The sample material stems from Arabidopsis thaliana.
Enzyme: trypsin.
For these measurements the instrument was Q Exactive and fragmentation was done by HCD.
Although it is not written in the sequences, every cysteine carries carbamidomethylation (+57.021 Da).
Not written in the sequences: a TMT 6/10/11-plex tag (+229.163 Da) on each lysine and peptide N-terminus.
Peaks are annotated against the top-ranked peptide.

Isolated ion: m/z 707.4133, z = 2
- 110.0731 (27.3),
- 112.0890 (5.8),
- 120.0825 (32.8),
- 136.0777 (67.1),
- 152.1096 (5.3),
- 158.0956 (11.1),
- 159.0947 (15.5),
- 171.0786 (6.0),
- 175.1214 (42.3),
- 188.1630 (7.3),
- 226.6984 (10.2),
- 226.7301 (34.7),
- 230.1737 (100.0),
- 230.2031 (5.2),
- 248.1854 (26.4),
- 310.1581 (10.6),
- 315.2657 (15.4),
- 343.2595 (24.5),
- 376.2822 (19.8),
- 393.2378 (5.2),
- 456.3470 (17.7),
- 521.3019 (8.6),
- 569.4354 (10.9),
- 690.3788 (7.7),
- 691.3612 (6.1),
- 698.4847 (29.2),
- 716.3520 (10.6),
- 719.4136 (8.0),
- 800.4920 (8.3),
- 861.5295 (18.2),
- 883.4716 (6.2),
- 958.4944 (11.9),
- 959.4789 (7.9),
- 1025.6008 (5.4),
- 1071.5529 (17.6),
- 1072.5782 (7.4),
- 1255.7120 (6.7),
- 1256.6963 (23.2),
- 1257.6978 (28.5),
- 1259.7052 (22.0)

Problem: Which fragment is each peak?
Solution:
175.1214,y1
716.3520,y5
958.4944,y7
1071.5529,y8
343.2595,b1
456.3470,b2
569.4354,b3
698.4847,b4
861.5295,b5
158.0956,y1-NH3
315.2657,a1
112.0890,R-NH3 immonium
136.0777,Y immonium
230.1737,intact tag

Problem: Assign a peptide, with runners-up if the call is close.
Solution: LLLEYYQSR - very strong, 99%

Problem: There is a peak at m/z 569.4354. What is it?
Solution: At m/z 569.4354: b3, corresponding to the first 3 residues (LLL), charge 1+.

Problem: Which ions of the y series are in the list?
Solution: y1, y5, y7 and y8.